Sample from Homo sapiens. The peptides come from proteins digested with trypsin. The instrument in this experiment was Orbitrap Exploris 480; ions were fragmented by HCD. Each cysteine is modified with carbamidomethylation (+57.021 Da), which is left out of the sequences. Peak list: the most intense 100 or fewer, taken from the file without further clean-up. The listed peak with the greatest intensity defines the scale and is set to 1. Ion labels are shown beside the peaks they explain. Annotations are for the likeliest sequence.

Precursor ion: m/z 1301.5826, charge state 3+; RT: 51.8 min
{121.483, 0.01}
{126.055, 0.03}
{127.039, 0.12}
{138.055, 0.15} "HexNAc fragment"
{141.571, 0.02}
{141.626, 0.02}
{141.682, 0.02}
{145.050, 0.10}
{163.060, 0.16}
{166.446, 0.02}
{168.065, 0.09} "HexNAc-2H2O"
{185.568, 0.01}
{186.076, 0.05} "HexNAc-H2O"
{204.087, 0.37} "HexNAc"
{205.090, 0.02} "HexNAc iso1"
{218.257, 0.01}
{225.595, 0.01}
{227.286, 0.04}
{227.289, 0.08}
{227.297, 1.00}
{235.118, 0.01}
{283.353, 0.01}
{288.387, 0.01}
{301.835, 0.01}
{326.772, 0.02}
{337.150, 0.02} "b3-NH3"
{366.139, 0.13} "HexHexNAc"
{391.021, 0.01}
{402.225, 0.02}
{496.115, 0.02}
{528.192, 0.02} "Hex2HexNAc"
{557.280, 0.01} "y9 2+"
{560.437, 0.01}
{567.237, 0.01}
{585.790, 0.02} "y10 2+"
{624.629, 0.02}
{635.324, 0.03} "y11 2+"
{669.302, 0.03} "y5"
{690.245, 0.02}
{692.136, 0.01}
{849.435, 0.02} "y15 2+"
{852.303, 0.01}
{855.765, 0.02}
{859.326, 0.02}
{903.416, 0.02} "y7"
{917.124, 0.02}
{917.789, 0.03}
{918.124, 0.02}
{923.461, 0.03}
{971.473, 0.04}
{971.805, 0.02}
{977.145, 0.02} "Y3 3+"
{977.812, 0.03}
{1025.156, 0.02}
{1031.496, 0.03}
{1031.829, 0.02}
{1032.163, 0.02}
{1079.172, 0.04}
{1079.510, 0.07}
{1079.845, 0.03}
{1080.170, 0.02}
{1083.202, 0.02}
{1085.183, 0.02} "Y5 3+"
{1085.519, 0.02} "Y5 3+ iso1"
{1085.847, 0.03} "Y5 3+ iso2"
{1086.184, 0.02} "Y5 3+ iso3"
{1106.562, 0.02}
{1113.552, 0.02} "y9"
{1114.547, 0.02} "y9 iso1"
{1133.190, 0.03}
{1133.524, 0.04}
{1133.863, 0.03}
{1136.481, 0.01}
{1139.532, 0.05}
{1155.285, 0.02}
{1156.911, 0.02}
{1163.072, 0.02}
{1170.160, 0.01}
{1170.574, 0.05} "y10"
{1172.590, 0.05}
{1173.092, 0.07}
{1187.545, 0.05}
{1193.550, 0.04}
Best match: QPQPN(+1540.53)VSELVVGPLPHPSYM(+15.99)R as its M+1 isotope
ID confidence: 90%
Formula: C163H261N31O76S | Calculated mass: 3900.7232 Da | Order not shown by the fragments: Q1-V6, S7-V10, P13-L14, P15-H16, P17-R21